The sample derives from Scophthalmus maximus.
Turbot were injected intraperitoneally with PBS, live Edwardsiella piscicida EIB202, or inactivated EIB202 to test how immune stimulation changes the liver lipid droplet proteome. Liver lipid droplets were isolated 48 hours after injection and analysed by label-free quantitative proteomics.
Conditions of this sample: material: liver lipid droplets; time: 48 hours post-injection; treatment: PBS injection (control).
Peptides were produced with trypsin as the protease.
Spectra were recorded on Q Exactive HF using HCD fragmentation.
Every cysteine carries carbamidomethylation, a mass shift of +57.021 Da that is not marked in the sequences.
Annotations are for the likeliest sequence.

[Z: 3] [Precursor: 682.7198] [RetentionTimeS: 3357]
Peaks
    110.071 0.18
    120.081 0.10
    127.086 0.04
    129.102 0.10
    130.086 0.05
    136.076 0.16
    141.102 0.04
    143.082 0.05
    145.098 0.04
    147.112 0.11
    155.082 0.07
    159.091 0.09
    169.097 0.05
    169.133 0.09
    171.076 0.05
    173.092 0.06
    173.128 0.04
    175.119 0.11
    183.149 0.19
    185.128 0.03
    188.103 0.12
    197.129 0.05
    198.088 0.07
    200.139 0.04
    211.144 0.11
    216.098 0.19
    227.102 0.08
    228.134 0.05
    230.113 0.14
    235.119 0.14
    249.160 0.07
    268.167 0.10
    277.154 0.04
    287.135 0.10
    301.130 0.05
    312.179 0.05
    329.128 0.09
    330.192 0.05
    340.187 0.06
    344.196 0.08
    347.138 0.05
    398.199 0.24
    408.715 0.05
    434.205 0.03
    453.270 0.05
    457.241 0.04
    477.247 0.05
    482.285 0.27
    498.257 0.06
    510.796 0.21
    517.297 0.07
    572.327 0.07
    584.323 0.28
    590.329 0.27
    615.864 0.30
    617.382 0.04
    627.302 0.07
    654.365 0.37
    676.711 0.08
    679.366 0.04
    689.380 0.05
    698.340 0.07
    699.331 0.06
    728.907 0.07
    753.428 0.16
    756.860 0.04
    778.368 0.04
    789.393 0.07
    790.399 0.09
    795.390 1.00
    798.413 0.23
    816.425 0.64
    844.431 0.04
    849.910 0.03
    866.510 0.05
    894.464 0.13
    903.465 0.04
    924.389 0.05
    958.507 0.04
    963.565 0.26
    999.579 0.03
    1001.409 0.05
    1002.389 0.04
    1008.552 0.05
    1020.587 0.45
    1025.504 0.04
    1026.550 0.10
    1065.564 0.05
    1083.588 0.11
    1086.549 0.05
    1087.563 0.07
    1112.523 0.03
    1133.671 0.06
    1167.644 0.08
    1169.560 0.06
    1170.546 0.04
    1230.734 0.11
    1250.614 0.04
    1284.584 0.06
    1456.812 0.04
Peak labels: 147.112 y(1) +K, 517.297 y(4) +LQE, 654.365 y(5) +H, 753.428 y(6) +V, 866.510 y(7) +I, 963.565 y(8) +P, 482.285 y(8)++, 1020.587 y(9) +G, 510.796 y(9)++, 1133.671 y(10) +L, 1230.734 y(11) +P, 615.864 y(11)++, 1456.812 y(13) +PE, 728.907 y(13)++, 235.119 b(2) +HP, 477.247 b(4) +LE, 590.329 b(5) +L, 344.196 b(6)++ +P, 816.425 b(7) +E, 408.715 b(7)++, 457.241 b(8)++ +P, 1026.550 b(9) +L, 1083.588 b(10) +G, 129.102 y(1)-H2O, 130.086 y(1)-NH3, 330.192 b(3)-H2O, 572.327 b(5)-H2O, 798.413 b(7)-H2O, 1008.552 b(9)-H2O, 1065.564 b(10)-H2O, 676.711 prec-H2O+++, 127.086 GP-CO internal, 155.082 GP internal, 183.149 PL-CO internal, 211.144 PL internal, 227.102 PE internal, 268.167 PLG internal, 340.187 PLE internal, 453.270 PLEL internal, 679.366 PLELPE internal, 110.071 imm H
First choice: HPLELPEPLGPIVHLQEK
Estimated probability: 0.99
Other possibilities: none in contention
Modified residues: none | Formula: C95H152N24O26 | Theoretical neutral mass: 2045.1310 Da | Precursor mass error: +3.2 ppm | Matched intensity: 52% | Backbone bonds with an ion: 13 of 17 | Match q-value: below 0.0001 | Precursor neutral mass: 2045.138 Da | Order not shown by the fragments: H1-P2, L3-E4, L15-E17
Probably mixed in: NTMWNLDGSMVPAEWHR (3+, m/z 681.98): 175.119 y(1), 216.098 b(2), 312.179 y(2), 347.138 b(3), 498.257 y(3), 627.302 y(4), 698.340 y(5), 795.390 y(6), 894.464 y(7), 1025.504 y(8), 1169.560 y(10), 1284.584 y(11)